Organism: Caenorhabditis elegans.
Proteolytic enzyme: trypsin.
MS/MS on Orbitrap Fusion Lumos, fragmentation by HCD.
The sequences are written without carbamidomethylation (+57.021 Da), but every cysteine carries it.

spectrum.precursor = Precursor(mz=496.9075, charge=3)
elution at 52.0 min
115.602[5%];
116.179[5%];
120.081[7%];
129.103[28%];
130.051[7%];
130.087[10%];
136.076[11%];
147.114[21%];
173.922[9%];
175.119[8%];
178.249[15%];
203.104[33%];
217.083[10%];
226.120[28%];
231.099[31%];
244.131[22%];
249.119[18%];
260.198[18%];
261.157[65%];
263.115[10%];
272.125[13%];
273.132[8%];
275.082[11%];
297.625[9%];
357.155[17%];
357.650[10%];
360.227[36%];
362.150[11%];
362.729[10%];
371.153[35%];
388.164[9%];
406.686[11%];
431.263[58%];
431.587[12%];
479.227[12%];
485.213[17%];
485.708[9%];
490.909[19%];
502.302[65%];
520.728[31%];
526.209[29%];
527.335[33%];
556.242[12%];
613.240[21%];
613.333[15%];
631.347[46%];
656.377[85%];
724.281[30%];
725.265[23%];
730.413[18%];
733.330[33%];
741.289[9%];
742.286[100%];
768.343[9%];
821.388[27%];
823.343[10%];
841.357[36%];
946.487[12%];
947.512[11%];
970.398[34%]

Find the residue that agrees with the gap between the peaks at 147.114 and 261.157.
Delta = 114.043; match: asparagine (N) (residue mass 114.043).

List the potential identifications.
QNYHSEVEAAVNK - 0.99

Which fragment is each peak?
{"147.114": "y1", "261.157": "y2", "360.227": "y3", "431.263": "y4", "502.302": "y5", "631.347": "y6", "730.413": "y7", "946.487": "y9", "129.103": "y1-H2O", "130.087": "y1-NH3", "244.131": "y2-NH3", "613.333": "y6-H2O", "388.164": "b3-H2O", "526.209": "b4-NH3", "263.115": "b4-H2O^2+", "613.240": "b5-NH3", "742.286": "b6-NH3", "371.153": "b6-H2O^2+", "841.357": "b7-NH3", "970.398": "b8-NH3", "485.213": "b8-H2O^2+", "520.728": "b9-H2O^2+", "556.242": "b10-H2O^2+", "490.909": "p-H2O^3+", "217.083": "int SE", "272.125": "int EAA", "136.076": "imm. Y"}

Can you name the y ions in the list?
y1, y2, y3, y4, y5, y6, y7 and y9.

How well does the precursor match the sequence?
Error +0.1 ppm vs. calculated m/z 496.9074.